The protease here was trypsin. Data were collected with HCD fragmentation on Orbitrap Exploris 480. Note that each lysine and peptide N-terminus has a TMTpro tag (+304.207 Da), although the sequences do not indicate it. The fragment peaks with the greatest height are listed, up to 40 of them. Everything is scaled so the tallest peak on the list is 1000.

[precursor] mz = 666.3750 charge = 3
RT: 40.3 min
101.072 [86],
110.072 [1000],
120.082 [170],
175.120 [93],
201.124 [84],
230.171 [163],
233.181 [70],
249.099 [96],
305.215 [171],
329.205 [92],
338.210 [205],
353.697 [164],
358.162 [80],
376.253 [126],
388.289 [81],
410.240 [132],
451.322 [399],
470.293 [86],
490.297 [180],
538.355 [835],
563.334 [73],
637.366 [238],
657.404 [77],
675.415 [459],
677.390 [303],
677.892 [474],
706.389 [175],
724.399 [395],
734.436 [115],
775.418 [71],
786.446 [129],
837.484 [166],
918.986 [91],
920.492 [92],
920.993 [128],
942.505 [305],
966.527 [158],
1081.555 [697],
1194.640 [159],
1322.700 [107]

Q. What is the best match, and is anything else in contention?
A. ANFSLEDIQHSK
Probability: 99%

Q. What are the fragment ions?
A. 451.322: y1, 538.355: y2, 675.415: y3, 338.210: y3 2+, 376.253: b1, 490.297: b2, 637.366: b3, 724.399: b4, 837.484: b5, 966.527: b6, 1081.555: b7, 1194.640: b8, 1322.700: b9, 657.404: y3-H2O, 329.205: y3-H2O 2+, 786.446: y4-NH3, 706.389: b4-H2O, 201.124: SL internal, 358.162: LED internal, 101.072: Q immonium, 110.072: H immonium, 120.082: F immonium, 305.215: whole tag

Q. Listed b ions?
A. b1, b2, b3, b4, b5, b6, b7, b8 and b9.